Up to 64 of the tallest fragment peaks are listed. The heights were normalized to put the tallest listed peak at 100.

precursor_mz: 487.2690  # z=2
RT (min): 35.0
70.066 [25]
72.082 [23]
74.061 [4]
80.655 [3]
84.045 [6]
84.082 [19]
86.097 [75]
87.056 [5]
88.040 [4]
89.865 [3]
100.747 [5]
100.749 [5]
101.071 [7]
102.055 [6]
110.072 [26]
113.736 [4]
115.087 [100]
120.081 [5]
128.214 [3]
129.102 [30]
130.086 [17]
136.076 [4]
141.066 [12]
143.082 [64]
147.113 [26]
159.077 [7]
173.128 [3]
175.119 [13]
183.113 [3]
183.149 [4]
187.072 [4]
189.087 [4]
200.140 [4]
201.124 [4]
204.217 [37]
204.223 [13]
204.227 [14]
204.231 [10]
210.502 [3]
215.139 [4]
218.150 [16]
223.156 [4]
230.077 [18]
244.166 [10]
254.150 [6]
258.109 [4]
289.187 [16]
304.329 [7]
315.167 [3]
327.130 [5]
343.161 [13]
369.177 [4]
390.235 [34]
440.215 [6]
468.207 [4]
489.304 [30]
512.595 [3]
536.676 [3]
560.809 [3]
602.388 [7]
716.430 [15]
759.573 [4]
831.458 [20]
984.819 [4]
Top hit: AADNLVTAAK
Confidence: high
PTMs: none; Molecular formula: C41H72N12O15; Monoisotopic mass: 972.5240 Da; Cleavages seen: 8 of 9; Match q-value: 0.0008
Assignments: y1 (147.11); y2 (218.15); y3 (289.19); y4 (390.24); y5 (489.30); y6 (602.39); y7 (716.43); y8 (831.46); b2 (143.08); b3 (258.11); y1-H2O (129.10); y1-NH3 (130.09); y2-H2O (200.14); y2-NH3 (201.12); b5-NH3 (468.21); a2 (115.09); internal AD-CO (159.08); internal AD (187.07); internal DN (230.08); internal DNL (343.16); imm V (72.08); imm T (74.06); imm K-NH3 (84.08); imm L/I (86.10); imm N (87.06); imm D (88.04)

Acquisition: Cleaved with trypsin. The mass spectrometer used for acquisition was Q Exactive.